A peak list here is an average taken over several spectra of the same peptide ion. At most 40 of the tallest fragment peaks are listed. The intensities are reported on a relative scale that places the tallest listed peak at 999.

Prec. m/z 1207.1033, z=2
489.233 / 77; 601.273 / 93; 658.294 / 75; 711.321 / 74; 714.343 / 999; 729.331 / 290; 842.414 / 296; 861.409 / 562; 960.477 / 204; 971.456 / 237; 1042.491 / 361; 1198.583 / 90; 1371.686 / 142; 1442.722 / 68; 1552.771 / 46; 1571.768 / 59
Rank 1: GVEVTDGAIEAPNSIVFPQAENR (prob. 90%)
Elemental formula: C104H165N29O37
Theoretical neutral mass: 2412.1921 Da
Cleavages seen: 10 of 22
Fragment matches: 489.233 y4; 601.273 b6; 658.294 b7; 711.321 b8-H2O; 714.343 y6; 729.331 b8; 842.414 b9; 861.409 y7; 960.477 y8; 971.456 b10; 1042.491 b11; 1198.583 precursor-NH3²⁺; 1371.686 y12; 1442.722 y13; 1552.771 b16; 1571.768 y14

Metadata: Species of origin: Zea mays. Fragmentation was carried out by CID.